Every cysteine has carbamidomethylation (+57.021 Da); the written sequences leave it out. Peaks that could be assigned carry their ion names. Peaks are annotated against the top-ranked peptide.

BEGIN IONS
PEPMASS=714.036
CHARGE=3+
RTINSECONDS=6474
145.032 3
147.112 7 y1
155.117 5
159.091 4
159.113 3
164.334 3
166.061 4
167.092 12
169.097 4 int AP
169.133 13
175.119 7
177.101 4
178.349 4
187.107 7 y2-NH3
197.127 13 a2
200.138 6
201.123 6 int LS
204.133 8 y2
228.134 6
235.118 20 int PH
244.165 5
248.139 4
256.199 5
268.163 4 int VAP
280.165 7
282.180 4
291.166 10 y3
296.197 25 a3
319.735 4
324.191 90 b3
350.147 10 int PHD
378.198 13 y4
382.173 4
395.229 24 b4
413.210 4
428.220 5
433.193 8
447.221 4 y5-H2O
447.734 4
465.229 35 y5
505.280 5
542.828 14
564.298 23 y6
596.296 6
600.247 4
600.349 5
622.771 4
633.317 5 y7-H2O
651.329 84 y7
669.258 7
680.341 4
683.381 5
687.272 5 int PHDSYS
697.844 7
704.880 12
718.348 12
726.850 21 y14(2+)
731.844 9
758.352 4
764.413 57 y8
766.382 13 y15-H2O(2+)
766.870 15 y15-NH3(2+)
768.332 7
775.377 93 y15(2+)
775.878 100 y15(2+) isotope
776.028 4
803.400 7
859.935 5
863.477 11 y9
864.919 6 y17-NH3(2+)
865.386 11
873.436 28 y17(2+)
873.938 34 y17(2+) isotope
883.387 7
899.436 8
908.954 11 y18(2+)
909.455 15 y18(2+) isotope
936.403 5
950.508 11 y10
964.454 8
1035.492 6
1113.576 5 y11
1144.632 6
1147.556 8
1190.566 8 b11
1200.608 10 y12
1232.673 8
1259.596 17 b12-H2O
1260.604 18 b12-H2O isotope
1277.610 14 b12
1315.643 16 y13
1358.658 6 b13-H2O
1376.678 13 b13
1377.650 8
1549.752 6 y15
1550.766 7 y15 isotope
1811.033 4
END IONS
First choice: (pyro)-QIVAPVPHDSYSVLSVSSSGK [99%]
Modifications: cyclisation to pyroglutamate on the N-terminus
Formula: C95H150N24O32
Calculated mass: 2139.0848 Da
Matched intensity: 74%
Backbone bonds with an ion: 17 of 20
Neutral mass: 2139.086 Da
Order not shown by the fragments: Q1-V3, P5-V6

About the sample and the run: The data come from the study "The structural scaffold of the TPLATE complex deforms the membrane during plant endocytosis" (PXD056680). Sample species: Arabidopsis thaliana. The study determines the structure and flexibility of the plant TPLATE endocytic complex by integrative structural approaches including crosslinking mass spectrometry. The digesting enzyme was trypsin.